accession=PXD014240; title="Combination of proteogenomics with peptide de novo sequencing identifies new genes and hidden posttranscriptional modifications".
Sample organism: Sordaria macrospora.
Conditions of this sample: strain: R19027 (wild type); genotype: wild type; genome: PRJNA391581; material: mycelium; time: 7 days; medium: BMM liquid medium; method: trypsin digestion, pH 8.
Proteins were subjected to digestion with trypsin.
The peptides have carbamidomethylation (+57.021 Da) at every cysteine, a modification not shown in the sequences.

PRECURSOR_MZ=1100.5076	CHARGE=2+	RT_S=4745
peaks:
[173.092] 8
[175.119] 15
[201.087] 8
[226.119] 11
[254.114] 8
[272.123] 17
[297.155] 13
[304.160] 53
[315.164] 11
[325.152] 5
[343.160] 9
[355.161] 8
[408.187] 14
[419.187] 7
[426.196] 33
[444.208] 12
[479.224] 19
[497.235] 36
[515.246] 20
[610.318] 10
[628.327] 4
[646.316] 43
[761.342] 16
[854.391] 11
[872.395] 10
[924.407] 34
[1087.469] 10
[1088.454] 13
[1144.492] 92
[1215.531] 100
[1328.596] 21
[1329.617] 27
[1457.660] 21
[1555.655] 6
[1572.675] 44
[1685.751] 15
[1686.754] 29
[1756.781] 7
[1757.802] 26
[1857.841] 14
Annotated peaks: 175.119: y1+; 304.160: y2+; 419.187: y3+; 646.316: y5+; 761.342: y6+; 924.407: y7+; 1087.469: y8+; 1144.492: y9+; 1215.531: y10+; 1328.596: y11+; 1457.660: y12+; 1572.675: y13+; 1685.751: y14+; 1756.781: y15+; 1857.841: y16+; 201.087: b2+; 272.123: b3+; 343.160: b4+; 444.208: b5+; 515.246: b6+; 628.327: b7+; 872.395: b9+; 1555.655: y13-NH3+; 254.114: b3-H2O+; 325.152: b4-H2O+; 426.196: b5-H2O+; 497.235: b6-H2O+; 610.318: b7-H2O+; 854.391: b9-H2O+; 173.092: a2+; 315.164: a4+; 1686.754: y14+ M+1
Top hit: EAAATAIDEIAGYYDNLDER
Estimated confidence: near certain, 99%
Elemental formula: C94H142N24O37
Error: +1.8 ppm
Bond coverage: 17 of 19
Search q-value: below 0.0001
Observed mass: 2199.001 Da